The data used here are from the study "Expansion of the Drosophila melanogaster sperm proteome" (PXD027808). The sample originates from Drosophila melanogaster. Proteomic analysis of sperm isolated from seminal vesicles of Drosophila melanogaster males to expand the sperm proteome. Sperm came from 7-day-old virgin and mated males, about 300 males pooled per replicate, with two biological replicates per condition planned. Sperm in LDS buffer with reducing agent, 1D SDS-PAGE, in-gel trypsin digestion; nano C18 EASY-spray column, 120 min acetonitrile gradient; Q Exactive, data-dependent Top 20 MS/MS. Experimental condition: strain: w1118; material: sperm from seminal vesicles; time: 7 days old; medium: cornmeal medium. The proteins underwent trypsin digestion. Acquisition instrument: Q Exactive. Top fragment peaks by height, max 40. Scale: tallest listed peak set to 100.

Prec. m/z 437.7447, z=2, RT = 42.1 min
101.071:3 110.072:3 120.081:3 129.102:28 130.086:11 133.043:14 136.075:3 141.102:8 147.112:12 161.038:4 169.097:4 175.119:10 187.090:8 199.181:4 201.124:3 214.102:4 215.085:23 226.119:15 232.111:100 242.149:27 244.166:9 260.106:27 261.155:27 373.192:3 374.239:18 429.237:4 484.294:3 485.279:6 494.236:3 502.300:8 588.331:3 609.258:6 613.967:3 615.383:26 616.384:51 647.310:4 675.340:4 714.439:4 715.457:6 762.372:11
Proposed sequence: C(+57.02)VLQINK
Est. probability: 99%
Modified residues: carbamidomethylation on C1 | Calculated monoisotopic mass: 873.4742 Da | Bond coverage: 6 of 6 | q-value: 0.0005 | Measured neutral mass: 873.475 Da | Order not shown by the fragments: none
Assignments: 232.11 a2, 129.10 y1-H2O, 260.11 b2, 242.15 int(LQ), 261.16 y2, 615.38 y5, 374.24 y3, 133.04 a1, 147.11 y1, 130.09 y1-NH3, 502.30 y4, 485.28 y4-NH3, 429.24 p-NH3²⁺, 714.44 y6, 373.19 b3, 101.07 imm. Q